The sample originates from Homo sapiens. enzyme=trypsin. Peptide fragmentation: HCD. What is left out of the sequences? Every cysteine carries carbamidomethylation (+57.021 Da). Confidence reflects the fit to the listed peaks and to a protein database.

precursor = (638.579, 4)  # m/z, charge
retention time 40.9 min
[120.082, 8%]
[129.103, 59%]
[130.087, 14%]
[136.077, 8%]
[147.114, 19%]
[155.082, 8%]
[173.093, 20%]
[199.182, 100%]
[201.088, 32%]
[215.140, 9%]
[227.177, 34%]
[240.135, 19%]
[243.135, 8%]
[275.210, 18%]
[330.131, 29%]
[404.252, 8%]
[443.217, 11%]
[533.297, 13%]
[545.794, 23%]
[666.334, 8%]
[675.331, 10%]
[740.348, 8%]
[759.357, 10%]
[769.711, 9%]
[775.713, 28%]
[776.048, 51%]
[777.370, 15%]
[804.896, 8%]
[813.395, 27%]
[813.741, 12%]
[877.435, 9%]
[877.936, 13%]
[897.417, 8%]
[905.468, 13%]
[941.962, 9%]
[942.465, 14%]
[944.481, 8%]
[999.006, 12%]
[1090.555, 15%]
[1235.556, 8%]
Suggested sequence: LLAEEIEKFQ(deam)GSDGKKEDEEKK
Estimated confidence: 99%
Next best: none found
Formula: C110H179N27O42
Observed mass: 2550.287 Da
Order not shown by the fragments: A3-I6, F9-Q10, G11-D13, G14-K15, E17-D18
Fragment matches:
y1 +K: 147.114
y2 +K: 275.210
y3 +E: 404.252
y4 +E: 533.297
y6 +ED: 777.370
y7 +K: 905.468
y9 2+ +GK: 545.794
y12 2+ +GSD: 675.331
y14 2+ +FQ(deam): 813.395
y15 2+ +K: 877.435
y16 2+ +E: 941.962
y20 3+: 775.713
b2 +LL: 227.177
y1-H2O: 129.103
y1-NH3: 130.087
y6-H2O: 759.357
y12-H2O 2+: 666.334
a2: 199.182
int(AE-CO): 173.093
int(AE): 201.088
int(EI-CO): 215.140
int(EI): 243.135
int(AEE): 330.131
int(LAEE): 443.217
imm F: 120.082
y20 3+ iso1: 776.048
y15 2+ iso1: 877.936
y16 2+ iso1: 942.465